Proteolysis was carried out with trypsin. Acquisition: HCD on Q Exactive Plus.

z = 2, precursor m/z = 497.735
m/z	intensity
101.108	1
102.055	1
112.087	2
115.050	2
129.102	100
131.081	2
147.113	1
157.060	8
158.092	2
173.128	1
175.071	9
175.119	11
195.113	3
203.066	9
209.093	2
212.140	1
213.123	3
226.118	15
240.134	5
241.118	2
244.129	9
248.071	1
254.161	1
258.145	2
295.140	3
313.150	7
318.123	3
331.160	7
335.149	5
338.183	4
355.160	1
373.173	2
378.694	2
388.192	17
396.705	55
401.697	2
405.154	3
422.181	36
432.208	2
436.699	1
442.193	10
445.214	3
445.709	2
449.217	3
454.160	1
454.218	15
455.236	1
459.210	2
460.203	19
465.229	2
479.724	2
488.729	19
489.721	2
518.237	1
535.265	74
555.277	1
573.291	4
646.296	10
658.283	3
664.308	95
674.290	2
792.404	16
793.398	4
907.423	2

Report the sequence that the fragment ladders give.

The precursor has m/z 497.735 and charge 2+, which gives a neutral mass of 993.455 Da.

y series, read from the C-terminus, beginning at water plus a proton (19.018):
y1 175.119: +156.101 = R
y2 335.149: +160.030 = C(+57.02)
y3 422.181: +87.032 = S
y4 535.265: +113.084 = L/I
y5 664.308: +129.043 = E
y6 792.404: +128.096 = K
y7 907.423: +115.019 = D
What remains between the final y ion and the whole peptide (MH+)? 87.04 = S

Reading from the N-terminal end, the b series starts at a proton (1.007):
b2 203.066: +202.059 = tentatively A + M, or D + S, order unknown
b3 331.160: +128.094 = K
b4 460.203: +129.043 = E
b5 573.291: +113.088 = L/I
Gap between the last b ion and the whole peptide (MH+, less water): 403.16 = a gap of unknown composition

This spectrum was matched to SDKELSC(cam)R, which has a computed mass of 993.455 Da. Telling L from I takes more than these masses.

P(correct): 0.99
Marked peaks:
m/z 101.108: immonium K
m/z 102.055: immonium E
m/z 112.087: immonium R-NH3
m/z 158.092: y1-NH3
m/z 175.071: a2
m/z 175.119: y1
m/z 203.066: b2
m/z 240.134: int(KE-H2O)
m/z 244.129: int(DK)
m/z 248.071: int(SC(cam))
m/z 258.145: int(KE)
m/z 313.150: b3-H2O
m/z 318.123: y2-NH3
m/z 331.160: b3
m/z 335.149: y2
m/z 355.160: int(DKE-H2O)
m/z 373.173: int(DKE)
m/z 388.192: y6-NH3(2+)
m/z 396.705: y6(2+)
m/z 405.154: y3-NH3
m/z 422.181: y3
m/z 432.208: a4
m/z 442.193: b4-H2O
m/z 445.214: y7-H2O(2+)
m/z 445.709: y7-NH3(2+)
m/z 454.218: y7(2+)
m/z 460.203: b4
m/z 488.729: precursor-H2O(2+)
m/z 518.237: y4-NH3
m/z 535.265: y4
m/z 555.277: b5-H2O
m/z 573.291: b5
m/z 646.296: y5-H2O
m/z 664.308: y5
m/z 792.404: y6
m/z 907.423: y7